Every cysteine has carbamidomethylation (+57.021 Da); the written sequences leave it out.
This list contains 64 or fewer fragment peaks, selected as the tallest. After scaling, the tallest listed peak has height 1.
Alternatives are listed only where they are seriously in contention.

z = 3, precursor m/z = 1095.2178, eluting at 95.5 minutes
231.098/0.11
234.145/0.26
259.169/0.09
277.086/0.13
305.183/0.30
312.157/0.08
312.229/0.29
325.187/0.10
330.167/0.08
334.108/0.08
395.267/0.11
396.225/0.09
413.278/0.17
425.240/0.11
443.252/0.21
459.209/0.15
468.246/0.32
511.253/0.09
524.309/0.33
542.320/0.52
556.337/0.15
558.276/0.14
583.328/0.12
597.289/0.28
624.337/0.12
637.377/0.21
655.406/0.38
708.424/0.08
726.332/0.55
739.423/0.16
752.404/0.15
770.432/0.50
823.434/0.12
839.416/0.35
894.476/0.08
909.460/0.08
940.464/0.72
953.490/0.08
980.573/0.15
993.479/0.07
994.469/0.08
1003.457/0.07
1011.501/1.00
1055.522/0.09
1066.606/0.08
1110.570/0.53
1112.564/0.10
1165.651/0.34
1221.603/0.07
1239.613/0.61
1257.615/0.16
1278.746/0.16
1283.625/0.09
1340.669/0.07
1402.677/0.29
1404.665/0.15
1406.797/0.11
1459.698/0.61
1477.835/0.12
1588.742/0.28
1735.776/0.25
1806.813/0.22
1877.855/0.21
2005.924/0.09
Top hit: VIVTEIDPINALQAAM[+15.9949]EGYEVATLEEYASK
Match confidence: confident
Next best: none in contention
PTMs: oxidation on M16
Calculated monoisotopic mass: 3282.6217 Da
Error: +3.0 ppm
Intensity explained: 81%
Bond coverage: 24 of 29
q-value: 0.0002
Taxon: Pristionchus pacificus
Observed mass: 3282.632 Da
Order not fixed by the main ion series: V1-V3, P8-I9, N10-A11, S29-K30
Fragment matches:
231.098/0.11 <internal-TE>
234.145/0.26 <y2>
259.169/0.09 <?>
277.086/0.13 <internal-M[+15.9949]E>
305.183/0.30 <y3>
312.157/0.08 <internal-VTE-H2O>
312.229/0.29 <b3>
325.187/0.10 <internal-PIN>
330.167/0.08 <internal-VTE>
334.108/0.08 <internal-M[+15.9949]EG>
395.267/0.11 <b4-H2O>
396.225/0.09 <internal-PINA>
413.278/0.17 <b4>
425.240/0.11 <?>
443.252/0.21 <internal-IVTE>
459.209/0.15 <internal-TEID>
468.246/0.32 <y4>
511.253/0.09 <?>
524.309/0.33 <b5-H2O>
542.320/0.52 <b5>
556.337/0.15 <?>
558.276/0.14 <?>
583.328/0.12 <?>
597.289/0.28 <y5>
624.337/0.12 <?>
637.377/0.21 <?>
655.406/0.38 <b6>
708.424/0.08 <?>
726.332/0.55 <y6>
739.423/0.16 <?>
752.404/0.15 <?>
770.432/0.50 <b7>
823.434/0.12 <?>
839.416/0.35 <y7>
894.476/0.08 <?>
909.460/0.08 <?>
940.464/0.72 <y8>
953.490/0.08 <?>
980.573/0.15 <b9>
993.479/0.07 <?>
994.469/0.08 <y9-NH3>
1003.457/0.07 <y18(2+)>
1011.501/1.00 <y9>
1055.522/0.09 <?>
1066.606/0.08 <?>
1110.570/0.53 <y10>
1112.564/0.10 <?>
1165.651/0.34 <b11>
1221.603/0.07 <y11-H2O>
1239.613/0.61 <y11>
1257.615/0.16 <y23(2+)>
1278.746/0.16 <?>
1283.625/0.09 <?>
1340.669/0.07 <?>
1402.677/0.29 <y12>
1404.665/0.15 <?>
1406.797/0.11 <b13>
1459.698/0.61 <y13>
1477.835/0.12 <b14>
1588.742/0.28 <y14>
1735.776/0.25 <y15>
1806.813/0.22 <y16>
1877.855/0.21 <y17>
2005.924/0.09 <y18>

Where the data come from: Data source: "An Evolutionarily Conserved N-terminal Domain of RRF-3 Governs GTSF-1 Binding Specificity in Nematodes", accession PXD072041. The study covers Caenorhabditis briggsae and Pristionchus pacificus. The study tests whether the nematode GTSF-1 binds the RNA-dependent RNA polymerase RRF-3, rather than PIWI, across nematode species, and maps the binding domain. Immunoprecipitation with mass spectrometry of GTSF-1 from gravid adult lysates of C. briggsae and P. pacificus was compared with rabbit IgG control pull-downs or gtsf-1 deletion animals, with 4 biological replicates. Conditions of this sample: material: whole animals (gravid adults); genotype: wild type; treatment: IgG control (rabbit IgG); time: adult; extract: immunoprecipitation. Protease for the digest: trypsin. Instrument: Q Exactive Plus (fragmentation by HCD).